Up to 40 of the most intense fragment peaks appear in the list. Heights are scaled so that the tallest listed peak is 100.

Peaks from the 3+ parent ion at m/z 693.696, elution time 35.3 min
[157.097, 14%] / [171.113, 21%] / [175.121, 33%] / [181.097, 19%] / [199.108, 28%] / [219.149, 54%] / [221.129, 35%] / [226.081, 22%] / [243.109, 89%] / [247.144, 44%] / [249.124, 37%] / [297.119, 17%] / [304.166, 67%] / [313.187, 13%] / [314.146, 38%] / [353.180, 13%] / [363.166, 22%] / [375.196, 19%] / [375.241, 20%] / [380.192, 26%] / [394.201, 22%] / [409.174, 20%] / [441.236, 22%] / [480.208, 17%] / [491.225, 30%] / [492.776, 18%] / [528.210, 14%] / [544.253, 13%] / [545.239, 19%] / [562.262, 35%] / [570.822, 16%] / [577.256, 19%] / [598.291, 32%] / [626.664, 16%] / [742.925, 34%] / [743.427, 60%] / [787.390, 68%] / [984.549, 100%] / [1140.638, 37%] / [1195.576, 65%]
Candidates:
- TTPTIELKPSSHPLSDAER - strong, 90%
Modifications: none; Theoretical neutral mass: 2078.0644 Da; Bond coverage: 6 of 18; Taxon: Streptomyces peucetius; Residues the ladder does not order: T1-K8, P9-H12, P13-L14, S15-D16
Peak annotations:
[157.097, 14%] = none / [171.113, 21%] = none / [175.121, 33%] = y1 / [181.097, 19%] = none / [199.108, 28%] = none / [219.149, 54%] = none / [221.129, 35%] = none / [226.081, 22%] = none / [243.109, 89%] = none / [247.144, 44%] = none / [249.124, 37%] = none / [297.119, 17%] = none / [304.166, 67%] = y2 / [313.187, 13%] = int(KPS) / [314.146, 38%] = none / [353.180, 13%] = none / [363.166, 22%] = none / [375.196, 19%] = y3 / [375.241, 20%] = none / [380.192, 26%] = none / [394.201, 22%] = y7²⁺ / [409.174, 20%] = none / [441.236, 22%] = int(PTIE) / [480.208, 17%] = none / [491.225, 30%] = none / [492.776, 18%] = none / [528.210, 14%] = none / [544.253, 13%] = none / [545.239, 19%] = none / [562.262, 35%] = none / [570.822, 16%] = none / [577.256, 19%] = y5 / [598.291, 32%] = y11²⁺ / [626.664, 16%] = none / [742.925, 34%] = none / [743.427, 60%] = none / [787.390, 68%] = y7 / [984.549, 100%] = none / [1140.638, 37%] = none / [1195.576, 65%] = y11

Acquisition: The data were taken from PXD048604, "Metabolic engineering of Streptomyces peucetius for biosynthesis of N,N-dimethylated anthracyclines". Sample source (organism): Streptomyces peucetius subsp. caesius. Proteins were cut into peptides with trypsin. The measurements used Q Exactive HF as the mass spectrometer and HCD for fragmentation.